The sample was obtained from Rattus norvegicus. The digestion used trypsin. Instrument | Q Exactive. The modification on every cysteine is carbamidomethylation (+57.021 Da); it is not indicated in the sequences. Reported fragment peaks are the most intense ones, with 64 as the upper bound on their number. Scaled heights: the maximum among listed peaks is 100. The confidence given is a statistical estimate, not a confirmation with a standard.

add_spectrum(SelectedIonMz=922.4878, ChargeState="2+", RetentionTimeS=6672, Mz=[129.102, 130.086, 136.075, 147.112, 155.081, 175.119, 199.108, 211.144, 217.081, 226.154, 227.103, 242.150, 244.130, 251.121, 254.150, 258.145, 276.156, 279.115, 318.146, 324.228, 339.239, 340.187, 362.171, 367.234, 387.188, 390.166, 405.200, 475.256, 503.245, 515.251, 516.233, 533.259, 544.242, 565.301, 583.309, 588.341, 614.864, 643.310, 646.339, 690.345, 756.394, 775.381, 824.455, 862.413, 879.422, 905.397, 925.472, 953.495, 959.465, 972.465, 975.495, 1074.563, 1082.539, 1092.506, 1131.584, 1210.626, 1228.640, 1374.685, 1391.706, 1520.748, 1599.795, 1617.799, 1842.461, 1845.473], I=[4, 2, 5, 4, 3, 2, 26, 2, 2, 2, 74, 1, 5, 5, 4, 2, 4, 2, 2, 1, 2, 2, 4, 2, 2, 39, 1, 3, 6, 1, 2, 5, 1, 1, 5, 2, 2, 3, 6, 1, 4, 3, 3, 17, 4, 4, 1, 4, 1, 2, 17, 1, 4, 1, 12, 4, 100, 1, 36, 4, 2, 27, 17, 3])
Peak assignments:
y1+ +K	147.112
y2+ +E	276.156
y3+ +E	405.200
y4+ +Q	533.259
y5+ +I	646.339
y6+ +E	775.381
y7+ +S	862.413
y8+ +L	975.495
y9+ +V	1074.563
y10+ +G	1131.584
y11+ +P	1228.640
y12+ +Y	1391.706
y13+ +E	1520.748
y14+ +P	1617.799
b3+ +LLP	324.228
y1-H2O+	129.102
y1-NH3+	130.086
y2-H2O+	258.145
y3-H2O+	387.188
y4-H2O+	515.251
y4-NH3+	516.233
y11-H2O+	1210.626
y12-NH3+	1374.685
y14-H2O+	1599.795
internal PG	155.081
internal PE-CO	199.108
internal LP	211.144
internal SE	217.081
internal PE	227.103
internal IQ	242.150
internal PGV	254.150
internal YPG	318.146
internal LPE	340.187
internal PGVL	367.234
internal PEY	390.166
internal PEYPG	544.242
internal PGVLSE	583.309
internal PEYPGV	643.310
immonium Y	136.075
Peptide candidates: {"LLPEYPGVLSEIQEEK": 0.99}
PTMs: none | Chemical formula: C84H134N18O28 | Calculated mass: 1842.9615 Da | Precursor mass error: -0.2 ppm | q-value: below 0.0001 | From protein: Dihydrofolate reductase (Dhfr, Q920D2) | Protein positions: 159-174